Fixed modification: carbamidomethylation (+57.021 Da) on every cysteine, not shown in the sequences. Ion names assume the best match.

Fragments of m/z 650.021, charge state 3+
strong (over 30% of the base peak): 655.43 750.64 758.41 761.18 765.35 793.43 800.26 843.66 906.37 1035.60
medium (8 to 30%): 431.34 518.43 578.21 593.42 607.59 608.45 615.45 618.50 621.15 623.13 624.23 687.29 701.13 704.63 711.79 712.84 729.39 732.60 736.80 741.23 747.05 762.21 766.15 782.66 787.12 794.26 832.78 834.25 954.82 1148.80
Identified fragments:
518.43	b9^2+
578.21	y10^2+
793.43	b7
794.26	b7 isotope
800.26	y7
906.37	b8 or y16^2+
1035.60	b9
Proposed peptide: HGVQELEIELQS[-18.0106]QLSKK (long shot) or HGVQELEIELQSQLS[-18.0106]KK (long shot)
Localization is not certain.
Precursor neutral mass: 1947.041 Da

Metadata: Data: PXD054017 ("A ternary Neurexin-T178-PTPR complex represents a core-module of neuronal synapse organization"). Species listed for the study: Mus musculus and Rattus norvegicus. Recorded for this sample: material: brain membrane fraction; genotype: HA-CBLN1 knock-in; treatment: affinity purification with anti-HA-CBLN1; method: Orbitrap Elite, CID top10. Digestion of the proteins employed trypsin. MS2 resolution: low (0.5 m/z tolerance).